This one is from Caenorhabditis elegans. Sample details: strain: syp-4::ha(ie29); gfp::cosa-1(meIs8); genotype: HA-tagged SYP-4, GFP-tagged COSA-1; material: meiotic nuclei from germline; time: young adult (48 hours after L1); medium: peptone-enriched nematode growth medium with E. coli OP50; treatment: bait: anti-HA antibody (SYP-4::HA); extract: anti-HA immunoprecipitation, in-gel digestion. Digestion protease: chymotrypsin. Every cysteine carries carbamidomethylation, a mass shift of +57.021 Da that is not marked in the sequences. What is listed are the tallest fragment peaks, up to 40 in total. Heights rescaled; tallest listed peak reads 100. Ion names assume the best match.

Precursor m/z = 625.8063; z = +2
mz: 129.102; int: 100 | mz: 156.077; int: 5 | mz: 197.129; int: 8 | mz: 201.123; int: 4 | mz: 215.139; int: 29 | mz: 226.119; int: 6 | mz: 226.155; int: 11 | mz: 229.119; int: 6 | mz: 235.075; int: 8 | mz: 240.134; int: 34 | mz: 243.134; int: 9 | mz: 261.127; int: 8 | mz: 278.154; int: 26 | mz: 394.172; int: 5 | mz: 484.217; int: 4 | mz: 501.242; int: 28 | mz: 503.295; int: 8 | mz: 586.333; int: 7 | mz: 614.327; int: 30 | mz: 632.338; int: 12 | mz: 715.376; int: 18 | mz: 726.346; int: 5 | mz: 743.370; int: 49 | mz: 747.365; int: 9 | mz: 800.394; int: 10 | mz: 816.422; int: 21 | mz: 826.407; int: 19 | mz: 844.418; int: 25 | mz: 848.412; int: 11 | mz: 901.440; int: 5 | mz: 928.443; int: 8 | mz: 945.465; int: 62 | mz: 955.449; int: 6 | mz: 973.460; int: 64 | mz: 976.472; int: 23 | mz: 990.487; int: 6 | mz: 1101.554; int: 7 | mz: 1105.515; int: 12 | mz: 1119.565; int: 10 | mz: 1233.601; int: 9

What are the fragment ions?
y2 at 278.154 | b4 at 501.242 | b5 at 614.327 | b6 at 743.370 | b7 at 844.418 | b8 at 973.460 | b9 at 1101.554 | y2-17 at 261.127 | b4-17 at 484.217 | b6-17 at 726.346 | b7-18 at 826.407 | b8-18 at 955.449 | a5 at 586.333 | a6 at 715.376 | a7 at 816.422 | a8 at 945.465

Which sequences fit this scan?
* RNTEIETEKM (confidence 99%)

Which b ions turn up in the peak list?
b4, b5, b6, b7, b8 and b9.

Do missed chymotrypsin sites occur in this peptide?
None present.

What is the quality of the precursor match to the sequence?
By calculation the m/z is 625.8059, which means an error of +0.6 ppm.

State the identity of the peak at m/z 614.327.
m/z 614.327 is labelled b5, which refers to the first 5 residues (RNTEI), charge 1+.